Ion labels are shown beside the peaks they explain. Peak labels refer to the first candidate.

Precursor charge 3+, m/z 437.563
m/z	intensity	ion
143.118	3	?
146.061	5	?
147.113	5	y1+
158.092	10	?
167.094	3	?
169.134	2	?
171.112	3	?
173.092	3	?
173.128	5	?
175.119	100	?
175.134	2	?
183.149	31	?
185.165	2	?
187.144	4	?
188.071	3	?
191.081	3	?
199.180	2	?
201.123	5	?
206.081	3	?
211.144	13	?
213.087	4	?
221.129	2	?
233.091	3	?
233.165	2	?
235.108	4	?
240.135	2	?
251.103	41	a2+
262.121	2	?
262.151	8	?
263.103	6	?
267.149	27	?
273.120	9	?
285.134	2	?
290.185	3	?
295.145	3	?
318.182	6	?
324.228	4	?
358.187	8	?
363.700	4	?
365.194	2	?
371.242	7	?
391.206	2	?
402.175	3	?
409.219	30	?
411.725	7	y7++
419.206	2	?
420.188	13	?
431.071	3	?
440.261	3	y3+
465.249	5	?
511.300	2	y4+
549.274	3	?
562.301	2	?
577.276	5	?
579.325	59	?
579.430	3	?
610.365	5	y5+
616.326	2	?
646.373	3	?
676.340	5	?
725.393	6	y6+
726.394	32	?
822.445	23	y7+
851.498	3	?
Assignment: DYPLPDVAH(+57.02)VK
P(correct): 0.70
Precursor neutral mass: 1309.667 Da

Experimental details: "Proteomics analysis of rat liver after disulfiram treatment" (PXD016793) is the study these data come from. This one is from Rattus norvegicus. Conditions of this sample: strain: Sprague-Dawley; material: liver; treatment: disulfiram; dose: 100 mg/kg body weight; medium: standard diet; time: 12 weeks. Enzymatic digestion was performed using trypsin. Note that the data were acquired on Q Exactive with HCD fragmentation.